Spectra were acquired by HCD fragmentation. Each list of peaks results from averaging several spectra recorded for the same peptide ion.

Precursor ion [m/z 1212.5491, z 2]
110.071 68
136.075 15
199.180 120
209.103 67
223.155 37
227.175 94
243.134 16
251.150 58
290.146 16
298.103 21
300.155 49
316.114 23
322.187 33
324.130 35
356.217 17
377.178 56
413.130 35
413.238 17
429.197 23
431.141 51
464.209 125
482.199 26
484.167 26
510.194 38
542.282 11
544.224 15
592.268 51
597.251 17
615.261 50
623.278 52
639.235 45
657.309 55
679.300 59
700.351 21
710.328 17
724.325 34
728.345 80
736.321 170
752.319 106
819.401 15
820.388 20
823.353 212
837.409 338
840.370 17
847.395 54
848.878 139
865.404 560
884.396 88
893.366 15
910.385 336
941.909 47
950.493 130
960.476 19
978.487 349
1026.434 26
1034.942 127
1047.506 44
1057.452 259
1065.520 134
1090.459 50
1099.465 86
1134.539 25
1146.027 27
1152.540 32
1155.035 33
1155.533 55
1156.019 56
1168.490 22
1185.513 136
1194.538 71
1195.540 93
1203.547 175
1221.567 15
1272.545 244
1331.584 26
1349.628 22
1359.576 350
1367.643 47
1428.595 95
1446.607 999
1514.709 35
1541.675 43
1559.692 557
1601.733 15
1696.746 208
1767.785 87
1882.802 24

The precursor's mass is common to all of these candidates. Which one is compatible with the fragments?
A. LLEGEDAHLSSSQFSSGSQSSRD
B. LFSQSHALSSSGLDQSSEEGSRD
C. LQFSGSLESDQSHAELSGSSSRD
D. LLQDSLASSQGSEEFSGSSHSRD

LLEGEDAHLSSSQFSSGSQSSRD, listed as A. Matches (b and y ions) = 35 for A, 5 for B, 6 for C and 6 for D.

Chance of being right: 99%
Identified fragments:
290.146,y2 +RD
377.178,y3 +S
464.209,y4 +S
592.268,y5 +Q
679.300,y6 +S
736.321,y7 +G
823.353,y8 +S
910.385,y9 +S
1057.452,y10 +F
1185.513,y11 +Q
1272.545,y12 +S
1359.576,y13 +S
1446.607,y14 +S
1559.692,y15 +L
1696.746,y16 +H
848.878,y16^2
1767.785,y17 +A
884.396,y17^2
1882.802,y18 +D
941.909,y18^2
1034.942,y20^2 +GE
1099.465,y21^2 +E
227.175,b2 +LL
356.217,b3 +E
413.238,b4 +G
542.282,b5 +E
657.309,b6 +D
728.345,b7 +A
865.404,b8 +H
978.487,b9 +L
1065.520,b10 +S
1367.643,b13 +SSQ
1514.709,b14 +F
1601.733,b15 +S
1146.027,b22^2
893.366,y9-17
1168.490,y11-17
1428.595,y14-18
1541.675,y15-18
840.370,y16-17^2
1026.434,y20-17^2
1090.459,y21-18^2
710.328,b7-18
847.395,b8-18
960.476,b9-18
1047.506,b10-18
1134.539,b11-18
1221.567,b12-18
1349.628,b13-18
199.180,a2
700.351,a7
837.409,a8
950.493,a9
1203.547,precursor-18^2
209.103,AH internal
223.155,HL-28 internal
243.134,LE internal
251.150,HL internal
298.103,EGE-18 internal
300.155,LEG internal
316.114,EGE internal
322.187,AHL internal
324.130,DAH internal
429.197,LEGE internal
431.141,EGED internal
110.071,immonium H